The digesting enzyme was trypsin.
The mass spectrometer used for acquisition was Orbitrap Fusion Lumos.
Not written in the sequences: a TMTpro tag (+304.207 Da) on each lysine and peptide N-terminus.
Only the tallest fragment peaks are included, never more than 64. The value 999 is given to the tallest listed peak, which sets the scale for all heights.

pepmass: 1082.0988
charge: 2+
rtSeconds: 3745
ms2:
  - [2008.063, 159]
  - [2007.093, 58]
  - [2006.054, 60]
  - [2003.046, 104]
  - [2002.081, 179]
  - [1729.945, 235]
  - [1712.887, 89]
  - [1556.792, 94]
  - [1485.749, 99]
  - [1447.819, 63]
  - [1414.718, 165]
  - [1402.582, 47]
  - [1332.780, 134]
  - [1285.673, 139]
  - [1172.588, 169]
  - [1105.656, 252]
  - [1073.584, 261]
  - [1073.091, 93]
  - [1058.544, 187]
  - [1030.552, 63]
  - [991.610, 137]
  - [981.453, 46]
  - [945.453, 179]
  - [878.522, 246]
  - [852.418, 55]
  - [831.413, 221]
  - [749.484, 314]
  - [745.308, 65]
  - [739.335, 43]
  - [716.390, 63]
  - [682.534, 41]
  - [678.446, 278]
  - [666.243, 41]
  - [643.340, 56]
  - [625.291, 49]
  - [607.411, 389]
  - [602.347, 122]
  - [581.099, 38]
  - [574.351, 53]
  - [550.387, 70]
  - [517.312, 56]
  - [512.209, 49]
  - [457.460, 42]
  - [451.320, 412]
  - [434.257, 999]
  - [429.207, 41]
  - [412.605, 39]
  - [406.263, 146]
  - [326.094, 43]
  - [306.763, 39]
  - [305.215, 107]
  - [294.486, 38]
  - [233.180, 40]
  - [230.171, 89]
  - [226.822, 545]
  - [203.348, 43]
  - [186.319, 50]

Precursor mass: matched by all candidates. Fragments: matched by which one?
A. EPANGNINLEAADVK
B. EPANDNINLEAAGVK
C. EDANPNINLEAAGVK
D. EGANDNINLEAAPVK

Candidate B.

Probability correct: 99%
Marked peaks:
* 305.215 = intact tag
* 406.263 = a(1)
* 434.257 = b(1)
* 451.320 = y(1)
* 512.209 = internal PANDN
* 550.387 = y(2)
* 574.351 = a(3)
* 602.347 = b(3)
* 607.411 = y(3)
* 625.291 = internal PANDNI
* 678.446 = y(4)
* 716.390 = b(4)
* 749.484 = y(5)
* 831.413 = b(5)
* 878.522 = y(6)
* 945.453 = b(6)
* 991.610 = y(7)
* 1030.552 = a(7)
* 1058.544 = b(7)
* 1073.091 = precursor-H2O++
* 1073.584 = precursor-NH3++
* 1105.656 = y(8)
* 1172.588 = b(8)
* 1285.673 = b(9)
* 1332.780 = y(10)
* 1414.718 = b(10)
* 1447.819 = y(11)
* 1485.749 = b(11)
* 1556.792 = b(12)
* 1712.887 = b(14)
* 1729.945 = y(14)